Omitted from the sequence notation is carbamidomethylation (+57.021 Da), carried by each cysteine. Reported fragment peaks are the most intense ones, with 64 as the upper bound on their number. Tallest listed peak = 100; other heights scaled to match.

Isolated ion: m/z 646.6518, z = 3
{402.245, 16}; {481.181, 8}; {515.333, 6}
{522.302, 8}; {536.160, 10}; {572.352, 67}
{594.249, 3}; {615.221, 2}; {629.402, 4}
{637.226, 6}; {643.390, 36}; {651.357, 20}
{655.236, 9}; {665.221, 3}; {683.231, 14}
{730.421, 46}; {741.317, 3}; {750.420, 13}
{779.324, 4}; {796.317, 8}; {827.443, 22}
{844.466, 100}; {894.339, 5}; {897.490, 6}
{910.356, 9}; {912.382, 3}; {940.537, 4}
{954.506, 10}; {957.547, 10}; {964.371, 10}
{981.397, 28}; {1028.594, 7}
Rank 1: SDDW(+31.99)FLNALNSAGLLNR
Posterior probability: 0.85
Molecular formula: C84H128N24O29
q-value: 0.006
Precursor neutral mass: 1936.934 Da
Order taken from the database: S1-W4, L15-R17
Peak identities: 844.466 y8, 572.352 y5, 730.421 y7, 643.390 y6, 981.397 b8, 827.443 y8-NH3, 402.245 y3, 683.231 b5, 964.371 b8-NH3, 536.160 b4, 957.547 y9, 910.356 b7, 655.236 a5, 796.317 b6, 1028.594 y10, 515.333 y4, 665.221 b5-H2O

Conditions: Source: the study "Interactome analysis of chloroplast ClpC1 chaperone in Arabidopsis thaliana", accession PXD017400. Material from Arabidopsis thaliana was analysed. Protease: trypsin. Acquired on Q Exactive.